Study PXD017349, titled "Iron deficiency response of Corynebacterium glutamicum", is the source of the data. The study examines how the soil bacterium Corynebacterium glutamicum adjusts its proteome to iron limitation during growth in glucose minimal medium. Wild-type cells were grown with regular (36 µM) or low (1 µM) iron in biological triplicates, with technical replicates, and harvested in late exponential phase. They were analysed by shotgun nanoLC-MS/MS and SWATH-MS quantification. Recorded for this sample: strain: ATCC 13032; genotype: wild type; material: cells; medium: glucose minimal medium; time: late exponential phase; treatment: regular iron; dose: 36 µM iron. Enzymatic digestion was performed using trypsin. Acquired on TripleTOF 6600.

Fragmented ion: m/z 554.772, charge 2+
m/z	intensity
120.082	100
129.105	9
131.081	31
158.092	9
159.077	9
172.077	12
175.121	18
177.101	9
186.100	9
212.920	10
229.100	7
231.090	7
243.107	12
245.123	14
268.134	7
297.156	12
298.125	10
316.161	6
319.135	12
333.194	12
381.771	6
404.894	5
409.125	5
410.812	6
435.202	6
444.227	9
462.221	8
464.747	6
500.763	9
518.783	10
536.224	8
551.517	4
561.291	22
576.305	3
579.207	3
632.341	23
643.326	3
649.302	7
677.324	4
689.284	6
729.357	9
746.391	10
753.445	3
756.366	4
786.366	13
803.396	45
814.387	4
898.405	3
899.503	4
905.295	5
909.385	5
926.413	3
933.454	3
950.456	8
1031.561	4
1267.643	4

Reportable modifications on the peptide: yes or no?
No, there is none to report.

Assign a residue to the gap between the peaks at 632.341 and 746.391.
Gap of 114.050 observed, consistent with residue mass 114.043 for asparagine (N).

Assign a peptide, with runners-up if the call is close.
{"SAFGNAVEASR": "confident"}

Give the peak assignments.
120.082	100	imm(F)
129.105	9	none
131.081	31	a2
158.092	9	y1-NH3
159.077	9	b2
172.077	12	none
175.121	18	y1
177.101	9	none
186.100	9	none
212.920	10	none
229.100	7	none
231.090	7	none
243.107	12	none
245.123	14	y2-NH3
268.134	7	none
297.156	12	none
298.125	10	none
316.161	6	y3-NH3
319.135	12	none
333.194	12	y3
381.771	6	none
404.894	5	none
409.125	5	none
410.812	6	none
435.202	6	none
444.227	9	y4-H2O
462.221	8	none
464.747	6	none
500.763	9	none
518.783	10	none
536.224	8	none
551.517	4	none
561.291	22	y5
576.305	3	none
579.207	3	none
632.341	23	y6
643.326	3	none
649.302	7	none
677.324	4	none
689.284	6	none
729.357	9	y7-NH3
746.391	10	y7
753.445	3	none
756.366	4	none
786.366	13	y8-NH3
803.396	45	y8
814.387	4	none
898.405	3	none
899.503	4	none
905.295	5	none
909.385	5	none
926.413	3	none
933.454	3	y9-NH3
950.456	8	y9
1031.561	4	none
1267.643	4	none

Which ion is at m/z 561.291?
The ion at m/z 561.291 is y5, corresponding to the last 5 residues (VEASR), charge 1+.

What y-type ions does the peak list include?
y1, y3, y5, y6, y7, y8 and y9.